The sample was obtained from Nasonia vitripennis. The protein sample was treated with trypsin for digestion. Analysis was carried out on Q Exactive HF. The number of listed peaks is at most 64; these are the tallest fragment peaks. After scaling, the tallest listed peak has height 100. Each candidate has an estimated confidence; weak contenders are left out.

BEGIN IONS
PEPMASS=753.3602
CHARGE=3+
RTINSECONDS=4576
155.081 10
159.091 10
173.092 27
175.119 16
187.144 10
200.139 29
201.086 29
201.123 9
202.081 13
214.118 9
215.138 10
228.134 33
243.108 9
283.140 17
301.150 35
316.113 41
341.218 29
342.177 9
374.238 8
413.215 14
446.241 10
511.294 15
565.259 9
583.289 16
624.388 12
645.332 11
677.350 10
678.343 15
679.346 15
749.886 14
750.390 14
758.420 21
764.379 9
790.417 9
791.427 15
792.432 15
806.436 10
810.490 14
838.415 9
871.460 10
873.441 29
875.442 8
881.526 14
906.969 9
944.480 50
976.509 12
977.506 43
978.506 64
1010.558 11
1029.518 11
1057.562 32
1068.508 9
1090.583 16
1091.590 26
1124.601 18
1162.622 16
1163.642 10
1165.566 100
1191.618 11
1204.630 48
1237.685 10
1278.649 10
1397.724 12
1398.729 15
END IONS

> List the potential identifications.
AEDMAELTC[+57.0215]LNEASVLHNLK
Assignment confidence: 90%
Competing matches: n/a

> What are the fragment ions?
  374.238 y3 +NLK
  511.294 y4 +H
  624.388 y5 +L
  810.490 y7 +SV
  881.526 y8 +A
  1010.558 y9 +E
  1124.601 y10 +N
  1237.685 y11 +L
  1397.724 y12 +C[+57.0215]
  749.886 y13(2+) +T
  806.436 y14(2+) +L
  1029.518 y18(2+)
  201.086 b2 +AE
  316.113 b3 +D
  173.092 a2
  750.390 y13(2+) 13C
  1398.729 y12 13C

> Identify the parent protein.
Myosin heavy chain, non-muscle (A0A7M7PWB7), residues 91 to 110; it is shared, with other genes numbering 3.

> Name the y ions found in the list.
y3, y4, y5, y7, y8, y9, y10, y11, y12, y13, y14 and y18.